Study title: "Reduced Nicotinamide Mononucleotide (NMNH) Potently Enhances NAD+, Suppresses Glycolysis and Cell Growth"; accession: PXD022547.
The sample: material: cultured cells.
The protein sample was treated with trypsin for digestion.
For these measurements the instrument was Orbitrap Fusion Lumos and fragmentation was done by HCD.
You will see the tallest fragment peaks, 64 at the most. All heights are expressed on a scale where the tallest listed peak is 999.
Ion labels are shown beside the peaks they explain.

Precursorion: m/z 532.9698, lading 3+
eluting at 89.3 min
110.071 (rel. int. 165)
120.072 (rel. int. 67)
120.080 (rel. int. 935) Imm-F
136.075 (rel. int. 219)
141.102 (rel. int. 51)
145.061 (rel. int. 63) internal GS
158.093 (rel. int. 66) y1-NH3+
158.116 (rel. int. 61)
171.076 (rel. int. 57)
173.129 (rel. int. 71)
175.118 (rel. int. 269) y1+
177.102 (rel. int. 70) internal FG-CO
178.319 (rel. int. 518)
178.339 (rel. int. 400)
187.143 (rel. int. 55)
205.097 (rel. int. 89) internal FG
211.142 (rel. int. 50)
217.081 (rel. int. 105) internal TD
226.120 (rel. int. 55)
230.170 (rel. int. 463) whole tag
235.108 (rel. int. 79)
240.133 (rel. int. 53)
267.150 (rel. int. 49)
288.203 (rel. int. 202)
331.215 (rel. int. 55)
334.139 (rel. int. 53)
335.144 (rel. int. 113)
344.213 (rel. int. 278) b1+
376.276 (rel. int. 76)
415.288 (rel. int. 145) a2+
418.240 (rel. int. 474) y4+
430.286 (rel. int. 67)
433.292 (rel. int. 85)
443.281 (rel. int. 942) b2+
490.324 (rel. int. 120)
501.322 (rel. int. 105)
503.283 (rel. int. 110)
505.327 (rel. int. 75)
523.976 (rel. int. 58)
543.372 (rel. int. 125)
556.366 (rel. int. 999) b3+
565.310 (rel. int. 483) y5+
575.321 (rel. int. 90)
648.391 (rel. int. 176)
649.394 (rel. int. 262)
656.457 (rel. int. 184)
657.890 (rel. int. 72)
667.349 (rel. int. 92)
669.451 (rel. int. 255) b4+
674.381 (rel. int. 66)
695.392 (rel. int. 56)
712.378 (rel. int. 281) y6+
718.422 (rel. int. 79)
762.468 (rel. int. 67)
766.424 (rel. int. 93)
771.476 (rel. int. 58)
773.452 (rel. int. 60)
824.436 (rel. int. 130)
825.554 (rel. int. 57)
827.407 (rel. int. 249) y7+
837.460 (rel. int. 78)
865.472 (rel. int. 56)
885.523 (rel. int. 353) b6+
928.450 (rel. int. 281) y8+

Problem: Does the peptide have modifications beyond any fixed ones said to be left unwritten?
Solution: Yes. To report: a TMT 6/10/11-plex tag on the N-terminus.

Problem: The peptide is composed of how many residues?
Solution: Number of residues: 12.

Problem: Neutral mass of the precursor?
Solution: Neutral mass = 3 × (m/z − 1.00728) = 1595.888 Da.

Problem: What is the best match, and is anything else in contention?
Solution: [TMT6plex]-NVLITDFFGSVR
Chance of being right: 0.99
Not ruled out: -

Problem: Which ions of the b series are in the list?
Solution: b1, b2, b3, b4 and b6.

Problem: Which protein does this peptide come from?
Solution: GPI-anchor transamidase (PIGK, Q92643), residues 297 to 308.

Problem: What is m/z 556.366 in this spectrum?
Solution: m/z: 556.366 | Ion: b3+ | Description: the first 3 residues (NVL), charge 1+